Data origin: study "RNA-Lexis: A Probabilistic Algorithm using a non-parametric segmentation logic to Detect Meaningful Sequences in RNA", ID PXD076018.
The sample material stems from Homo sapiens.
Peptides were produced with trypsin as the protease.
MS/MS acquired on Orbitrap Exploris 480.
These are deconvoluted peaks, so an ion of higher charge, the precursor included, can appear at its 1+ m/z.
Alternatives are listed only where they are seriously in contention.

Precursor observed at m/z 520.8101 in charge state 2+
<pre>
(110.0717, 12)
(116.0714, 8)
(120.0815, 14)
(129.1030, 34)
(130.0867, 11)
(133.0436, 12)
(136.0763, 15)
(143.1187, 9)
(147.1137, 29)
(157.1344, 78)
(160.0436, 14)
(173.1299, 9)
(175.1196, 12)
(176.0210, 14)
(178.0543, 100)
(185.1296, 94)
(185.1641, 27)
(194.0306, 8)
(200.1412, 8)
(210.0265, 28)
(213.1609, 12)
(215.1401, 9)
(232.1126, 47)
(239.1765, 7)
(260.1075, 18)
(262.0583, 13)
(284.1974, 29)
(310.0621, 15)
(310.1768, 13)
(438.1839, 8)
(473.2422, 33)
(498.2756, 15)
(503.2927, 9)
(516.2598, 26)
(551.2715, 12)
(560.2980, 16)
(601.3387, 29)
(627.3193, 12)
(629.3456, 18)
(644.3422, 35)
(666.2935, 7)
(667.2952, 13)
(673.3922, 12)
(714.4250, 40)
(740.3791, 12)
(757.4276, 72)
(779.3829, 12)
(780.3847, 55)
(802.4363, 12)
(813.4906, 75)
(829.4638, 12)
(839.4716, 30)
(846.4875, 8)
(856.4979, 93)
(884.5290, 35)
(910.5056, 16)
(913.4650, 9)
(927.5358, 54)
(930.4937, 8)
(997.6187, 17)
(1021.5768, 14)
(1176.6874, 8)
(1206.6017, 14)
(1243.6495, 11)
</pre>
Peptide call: LAVLK[+43.0058]YYK
Match confidence: 90%
Modified residues: carbamylation on K5
Precursor error: -0.9 ppm
Explained intensity: 47%
Cleavages seen: 7 of 7
What each peak is:
- y1-H2O, 129.1030
- y1-NH3, 130.0867
- Y immonium, 136.0763
- y1, 147.1137
- a2, 157.1344
- b2, 185.1296
- internal-VL-CO, 185.1641
- internal-VL, 213.1609
- b3, 284.1974
- y2, 310.1768
- y3, 473.2422
- y4-NH3, 627.3193
- y4, 644.3422
- b6-NH3, 714.4250
- y5, 757.4276
- y6-NH3, 839.4716
- y6, 856.4979
- y7-NH3, 910.5056
- y7, 927.5358